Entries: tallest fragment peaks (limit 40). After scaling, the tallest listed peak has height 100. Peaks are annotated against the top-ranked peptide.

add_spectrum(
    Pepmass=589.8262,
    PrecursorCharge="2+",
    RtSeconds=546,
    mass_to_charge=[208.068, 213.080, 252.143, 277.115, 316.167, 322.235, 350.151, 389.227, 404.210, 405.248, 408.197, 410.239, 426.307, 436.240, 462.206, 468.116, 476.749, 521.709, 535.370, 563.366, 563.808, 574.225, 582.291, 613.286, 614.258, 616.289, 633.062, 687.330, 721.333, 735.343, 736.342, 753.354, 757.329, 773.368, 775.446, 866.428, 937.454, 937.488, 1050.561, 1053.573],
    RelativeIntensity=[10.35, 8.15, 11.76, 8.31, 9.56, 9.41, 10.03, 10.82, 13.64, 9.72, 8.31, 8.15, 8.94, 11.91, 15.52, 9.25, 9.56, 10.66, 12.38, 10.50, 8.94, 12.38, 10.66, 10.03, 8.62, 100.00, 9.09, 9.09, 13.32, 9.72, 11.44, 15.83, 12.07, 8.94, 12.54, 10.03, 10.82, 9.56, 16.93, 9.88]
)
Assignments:
404.210	y4
616.289	y6
753.354	y7
866.428	y8
937.488	y9
1050.561	y10
426.307	b4
563.366	b5
775.446	b7
735.343	y7-H2O
535.370	a5
Hits:
1) KLALHPDAEGK | 99%
Molecular formula: C52H87N15O16
Calculated monoisotopic mass: 1177.6455 Da
Share of listed intensity explained: 43%
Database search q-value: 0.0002
From protein: Alpha-1-antitrypsin homolog (LOC113063022, A0A6P6LYM8)
Neutral mass: 1177.638 Da
Order taken from the database: P6-D7, A8-K11

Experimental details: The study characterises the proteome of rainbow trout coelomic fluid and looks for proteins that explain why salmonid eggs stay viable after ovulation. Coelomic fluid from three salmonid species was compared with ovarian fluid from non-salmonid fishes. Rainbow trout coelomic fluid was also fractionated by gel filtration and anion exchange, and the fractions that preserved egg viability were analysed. Peptides were generated by digestion with trypsin. Source instrument: timsTOF Pro.